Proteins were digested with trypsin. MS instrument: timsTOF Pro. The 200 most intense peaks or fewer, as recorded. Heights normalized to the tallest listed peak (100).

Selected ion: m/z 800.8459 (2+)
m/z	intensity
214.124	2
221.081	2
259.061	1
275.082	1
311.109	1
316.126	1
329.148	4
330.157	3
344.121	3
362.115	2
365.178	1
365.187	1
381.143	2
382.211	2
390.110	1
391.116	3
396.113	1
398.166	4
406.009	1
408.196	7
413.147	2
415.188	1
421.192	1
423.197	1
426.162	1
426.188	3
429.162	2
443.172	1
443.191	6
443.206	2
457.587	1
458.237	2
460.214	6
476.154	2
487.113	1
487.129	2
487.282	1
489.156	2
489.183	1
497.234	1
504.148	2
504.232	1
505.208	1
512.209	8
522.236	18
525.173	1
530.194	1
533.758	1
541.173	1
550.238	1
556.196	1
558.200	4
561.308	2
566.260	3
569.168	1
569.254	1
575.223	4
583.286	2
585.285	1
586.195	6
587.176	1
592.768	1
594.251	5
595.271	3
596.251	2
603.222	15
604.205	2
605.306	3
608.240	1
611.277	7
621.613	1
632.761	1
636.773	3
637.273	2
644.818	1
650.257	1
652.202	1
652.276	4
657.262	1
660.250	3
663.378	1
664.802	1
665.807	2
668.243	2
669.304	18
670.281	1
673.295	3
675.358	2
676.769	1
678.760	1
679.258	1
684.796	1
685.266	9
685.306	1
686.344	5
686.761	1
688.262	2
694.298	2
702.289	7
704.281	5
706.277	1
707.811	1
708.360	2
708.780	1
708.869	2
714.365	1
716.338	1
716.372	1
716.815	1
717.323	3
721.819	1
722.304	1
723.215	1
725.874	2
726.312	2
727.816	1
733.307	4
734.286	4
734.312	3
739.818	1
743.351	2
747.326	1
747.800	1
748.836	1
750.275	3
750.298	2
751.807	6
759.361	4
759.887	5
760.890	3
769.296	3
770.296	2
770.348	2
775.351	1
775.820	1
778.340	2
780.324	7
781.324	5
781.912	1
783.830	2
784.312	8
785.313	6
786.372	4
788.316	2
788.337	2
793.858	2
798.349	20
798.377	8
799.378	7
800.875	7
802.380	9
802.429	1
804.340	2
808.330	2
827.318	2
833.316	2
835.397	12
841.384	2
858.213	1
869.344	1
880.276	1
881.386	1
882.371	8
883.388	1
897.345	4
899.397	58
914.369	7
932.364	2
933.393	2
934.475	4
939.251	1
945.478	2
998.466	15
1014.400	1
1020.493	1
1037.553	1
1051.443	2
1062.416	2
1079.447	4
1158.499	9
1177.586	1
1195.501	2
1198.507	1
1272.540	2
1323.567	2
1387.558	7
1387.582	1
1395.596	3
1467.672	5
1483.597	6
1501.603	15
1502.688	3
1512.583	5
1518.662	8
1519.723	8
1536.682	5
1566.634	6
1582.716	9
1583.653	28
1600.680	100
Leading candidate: VNDNC[+57.0215]VTEFNNM[+15.9949]K (99%)
Modifications: carbamidomethylation on C5 and oxidation on M12 | Chemical formula: C64H101N19O25S2 | Monoisotopic mass: 1599.6657 Da | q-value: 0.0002 | Measured neutral mass: 1599.677 Da | Residues the ladder does not order: N11-K13
Peaks accounted for:
* 408.196 = y3 +NM[+15.9949]K
* 522.236 = y4 +N
* 669.304 = y5 +F
* 798.349 = y6 +E
* 899.397 = y7 +T
* 998.466 = y8 +V
* 1158.499 = y9 +C[+57.0215]
* 1272.540 = y10 +N
* 636.773 = y10(2+)
* 1387.558 = y11 +D
* 1501.603 = y12 +N
* 329.148 = b3 +VND
* 443.191 = b4 +N
* 603.222 = b5 +C[+57.0215]
* 702.289 = b6 +V
* 1079.447 = b9 +TEF
* 458.237 = y4-CH4SO
* 505.208 = y4-NH3
* 605.306 = y5-CH4SO
* 652.276 = y5-NH3
* 835.397 = y7-CH4SO
* 881.386 = y7-H2O
* 882.371 = y7-NH3
* 1323.567 = y11-CH4SO
* 1483.597 = y12-H2O
* 426.162 = b4-NH3
* 586.195 = b5-NH3
* 685.266 = b6-NH3
* 914.369 = b8-H2O
* 1062.416 = b9-NH3
* 575.223 = a5
* 1600.680 = precursor
* 344.121 = internal NDN
* 390.110 = internal DNC[+57.0215]
* 637.273 = y10(2+) M+1